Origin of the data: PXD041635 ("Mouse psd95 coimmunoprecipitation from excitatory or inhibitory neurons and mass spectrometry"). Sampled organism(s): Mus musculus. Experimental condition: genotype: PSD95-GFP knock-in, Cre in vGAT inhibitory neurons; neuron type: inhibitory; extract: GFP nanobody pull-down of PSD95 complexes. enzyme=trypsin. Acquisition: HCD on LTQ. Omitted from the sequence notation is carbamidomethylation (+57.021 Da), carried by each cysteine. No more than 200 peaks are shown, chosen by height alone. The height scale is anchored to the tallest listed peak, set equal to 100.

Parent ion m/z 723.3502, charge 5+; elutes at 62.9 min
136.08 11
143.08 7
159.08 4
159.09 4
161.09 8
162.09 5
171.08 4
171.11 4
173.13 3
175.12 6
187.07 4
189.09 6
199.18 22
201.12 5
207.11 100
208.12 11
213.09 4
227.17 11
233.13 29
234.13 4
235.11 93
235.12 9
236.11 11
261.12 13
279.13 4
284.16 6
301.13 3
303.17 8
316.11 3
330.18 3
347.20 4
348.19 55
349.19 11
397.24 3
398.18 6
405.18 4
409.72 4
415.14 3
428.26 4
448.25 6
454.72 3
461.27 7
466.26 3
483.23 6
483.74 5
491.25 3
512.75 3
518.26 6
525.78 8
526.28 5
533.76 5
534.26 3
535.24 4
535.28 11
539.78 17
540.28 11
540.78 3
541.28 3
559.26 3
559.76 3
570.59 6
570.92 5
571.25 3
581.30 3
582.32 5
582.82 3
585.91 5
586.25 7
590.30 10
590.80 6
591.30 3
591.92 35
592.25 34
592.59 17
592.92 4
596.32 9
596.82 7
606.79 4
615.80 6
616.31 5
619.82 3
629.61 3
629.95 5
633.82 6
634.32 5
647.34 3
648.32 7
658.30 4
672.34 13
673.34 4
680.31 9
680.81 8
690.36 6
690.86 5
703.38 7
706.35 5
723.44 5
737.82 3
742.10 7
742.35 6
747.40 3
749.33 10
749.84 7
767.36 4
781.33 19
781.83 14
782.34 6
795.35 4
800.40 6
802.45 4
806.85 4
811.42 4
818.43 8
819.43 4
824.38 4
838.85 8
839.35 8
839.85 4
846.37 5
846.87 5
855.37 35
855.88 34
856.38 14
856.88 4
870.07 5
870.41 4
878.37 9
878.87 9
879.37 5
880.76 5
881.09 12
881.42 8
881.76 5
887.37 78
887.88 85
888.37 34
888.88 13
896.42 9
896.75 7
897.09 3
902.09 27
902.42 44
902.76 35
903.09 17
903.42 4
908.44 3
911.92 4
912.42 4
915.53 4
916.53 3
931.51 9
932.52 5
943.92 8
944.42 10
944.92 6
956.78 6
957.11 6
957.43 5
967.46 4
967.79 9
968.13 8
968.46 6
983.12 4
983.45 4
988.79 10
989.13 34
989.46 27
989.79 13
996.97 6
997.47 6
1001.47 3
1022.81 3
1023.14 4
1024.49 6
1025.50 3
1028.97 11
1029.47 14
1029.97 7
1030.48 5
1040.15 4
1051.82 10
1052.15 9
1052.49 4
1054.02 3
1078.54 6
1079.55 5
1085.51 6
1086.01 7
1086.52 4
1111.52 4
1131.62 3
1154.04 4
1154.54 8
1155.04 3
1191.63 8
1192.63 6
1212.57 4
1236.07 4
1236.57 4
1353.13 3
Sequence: SFLLSTPYPHYHLGLLPDSDM(+15.99)TSHSQHSTATR (confidence 0.99)
Monoisotopic mass: 3611.7103 Da; Share of listed intensity explained: 72%; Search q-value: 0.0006
Annotated peaks:
136.08 Y immonium
161.09 ST-CO internal
171.08 ST-H2O internal
171.11 LG internal
173.13 LS-CO internal
175.12 y1
189.09 ST internal
199.18 LL-CO internal
201.12 LS internal
207.11 a2
208.12 a2 M+1
213.09 PD internal
227.17 LL internal
233.13 PY-CO internal
234.13 PY-CO internal M+1
235.11 b2
235.12 PH internal
236.11 b2 M+1
261.12 PY internal
301.13 HY internal
330.18 b3-H2O
347.20 y3
348.19 b3
349.19 b3 M+1
398.18 YPH internal
415.14 PDSD internal
448.25 y4
461.27 b4
512.75 y9^2
518.26 y5-NH3
535.24 PHYH internal
535.28 y5
591.92 y16^3
592.25 y16^3 M+1
592.59 y16^3 M+2
592.92 y16^3 M+3
606.79 y11^2
629.61 y17^3
629.95 y17^3 M+1
648.32 PHYHL internal
658.30 PYPHY internal
672.34 y6
673.34 y6 M+1
680.31 y12^2
680.81 y12^2 M+1
737.82 y13^2
749.33 y14-CH4SO^2
749.84 y14-CH4SO^2 M+1
781.33 y14^2
781.83 y14^2 M+1
782.34 y14^2 M+2
795.35 PYPHYH internal
800.40 y7
806.85 y15-CH4SO^2
838.85 y15^2
839.35 y15^2 M+1
839.85 y15^2 M+2
855.37 y16-CH4SO^2
855.88 y16-CH4SO^2 M+1
856.38 y16-CH4SO^2 M+2
856.88 y16-CH4SO^2 M+3
878.37 y16-H2O^2
878.87 y16-H2O^2 M+1
879.37 y16-H2O^2 M+2
887.37 y16^2
887.88 y16^2 M+1
888.37 y16^2 M+2
888.88 y16^2 M+3
902.09 y24^3
902.42 y24^3 M+1
902.76 y24^3 M+2
903.09 y24^3 M+3
911.92 y17-CH4SO^2
912.42 y17-CH4SO^2 M+1
943.92 y17^2
944.42 y17^2 M+1
944.92 y17^2 M+2
988.79 y26^3
989.13 y26^3 M+1
989.46 y26^3 M+2
989.79 y26^3 M+3
996.97 y19-CH4SO^2
997.47 y19-CH4SO^2 M+1
1024.49 y9
1025.50 y9 M+1
1028.97 y19^2
1029.47 y19^2 M+1
1029.97 y19^2 M+2
1030.48 y19^2 M+3
1085.51 y20^2
1086.01 y20^2 M+1
1086.52 y20^2 M+2
1111.52 y10
1154.04 y21^2
1154.54 y21^2 M+1
1155.04 y21^2 M+2
1212.57 y11